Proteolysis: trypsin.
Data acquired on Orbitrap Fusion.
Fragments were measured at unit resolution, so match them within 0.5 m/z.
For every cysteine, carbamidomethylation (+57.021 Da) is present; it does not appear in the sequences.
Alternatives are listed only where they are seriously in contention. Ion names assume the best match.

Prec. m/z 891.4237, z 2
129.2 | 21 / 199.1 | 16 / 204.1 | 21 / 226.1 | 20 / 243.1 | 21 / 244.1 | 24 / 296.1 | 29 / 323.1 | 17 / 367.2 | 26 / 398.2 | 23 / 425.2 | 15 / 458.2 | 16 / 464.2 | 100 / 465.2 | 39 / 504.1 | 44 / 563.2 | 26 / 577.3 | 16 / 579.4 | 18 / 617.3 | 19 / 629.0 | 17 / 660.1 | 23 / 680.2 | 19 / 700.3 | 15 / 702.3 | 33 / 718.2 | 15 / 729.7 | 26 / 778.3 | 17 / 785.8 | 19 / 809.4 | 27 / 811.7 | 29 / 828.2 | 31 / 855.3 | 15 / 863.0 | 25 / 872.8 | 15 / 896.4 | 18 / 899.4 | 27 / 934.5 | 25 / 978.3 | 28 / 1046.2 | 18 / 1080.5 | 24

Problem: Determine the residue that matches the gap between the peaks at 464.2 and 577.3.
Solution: A gap of 113.1 fits leucine or isoleucine (L/I), residue mass 113.1.

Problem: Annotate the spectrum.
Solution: {"204.1": "y2 +GK", "367.2": "y3 +Y", "464.2": "y4 +P", "577.3": "y5 +I", "855.3": "y7 +YD", "1080.5": "y9 +PQ", "296.1": "b3 +[-17.0265]-QAI", "425.2": "b4 +E", "702.3": "b6 +NY", "899.4": "a8", "465.2": "y4 isotope"}

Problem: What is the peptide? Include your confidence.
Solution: [-17.0265]-QAIENYPQYDIPYGK
Probability correct: 0.99
Other candidates: none in contention

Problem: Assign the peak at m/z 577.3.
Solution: m/z 577.3 is identified as y5, representing the last 5 residues (IPYGK), charge 1+.